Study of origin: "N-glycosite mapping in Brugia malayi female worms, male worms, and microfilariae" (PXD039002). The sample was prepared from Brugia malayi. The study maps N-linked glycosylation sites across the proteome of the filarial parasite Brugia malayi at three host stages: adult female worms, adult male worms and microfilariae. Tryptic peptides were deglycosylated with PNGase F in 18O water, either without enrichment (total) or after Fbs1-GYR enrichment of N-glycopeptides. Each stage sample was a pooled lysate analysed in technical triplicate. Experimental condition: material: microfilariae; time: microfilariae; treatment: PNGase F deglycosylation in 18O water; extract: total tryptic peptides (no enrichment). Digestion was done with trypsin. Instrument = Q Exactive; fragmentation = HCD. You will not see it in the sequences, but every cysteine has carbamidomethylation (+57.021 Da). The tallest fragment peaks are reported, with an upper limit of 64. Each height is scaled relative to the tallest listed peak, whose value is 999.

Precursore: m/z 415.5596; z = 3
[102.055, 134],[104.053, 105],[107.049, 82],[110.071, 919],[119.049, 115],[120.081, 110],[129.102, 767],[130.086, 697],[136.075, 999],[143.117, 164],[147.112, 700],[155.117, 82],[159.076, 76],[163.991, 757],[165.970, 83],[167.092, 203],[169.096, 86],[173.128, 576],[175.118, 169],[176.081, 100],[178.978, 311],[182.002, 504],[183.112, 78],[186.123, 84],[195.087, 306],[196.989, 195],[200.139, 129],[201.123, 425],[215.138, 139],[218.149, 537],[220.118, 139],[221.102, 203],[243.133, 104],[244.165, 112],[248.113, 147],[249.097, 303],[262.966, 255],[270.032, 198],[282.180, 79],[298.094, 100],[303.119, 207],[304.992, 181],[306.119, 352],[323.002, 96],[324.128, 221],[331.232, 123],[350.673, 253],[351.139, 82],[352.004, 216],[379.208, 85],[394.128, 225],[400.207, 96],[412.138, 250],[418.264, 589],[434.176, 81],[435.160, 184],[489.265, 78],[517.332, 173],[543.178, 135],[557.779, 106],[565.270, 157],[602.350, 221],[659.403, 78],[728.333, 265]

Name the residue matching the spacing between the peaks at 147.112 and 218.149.
Between the peaks lies a gap of 71.037, matching alanine (A), for which the residue mass is 71.037.

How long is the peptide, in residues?
A total of 11 residues.

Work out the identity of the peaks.
147.112: y1 +K, 218.149: y2 +A, 331.232: y3 +L, 418.264: y4 +S, 517.332: y5 +V, 379.208: b3 +LQH, 565.270: b5 +GE, 728.333: b6 +Y, 129.102: y1-18, 130.086: y1-17, 200.139: y2-18, 201.123: y2-17, 557.779: y10-17^2, 306.119: int. HGE-18, 324.128: int. HGE, 102.055: imm E, 110.071: imm H, 136.075: imm Y

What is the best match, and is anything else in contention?
1. LQHGEYVSLAK: 0.99

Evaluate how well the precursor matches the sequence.
Theory gives m/z 415.5593; the error is then +0.7 ppm.

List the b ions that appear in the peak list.
b3, b5 and b6.

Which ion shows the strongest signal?
The ion imm Y accounts for m/z 136.075: the immonium ion of tyrosine.

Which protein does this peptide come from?
long-chain-fatty-acid--CoA ligase (Bma-acs-4.1, A0A4E9F6P6), residues 596 to 606; it is shared, with other genes numbering 1.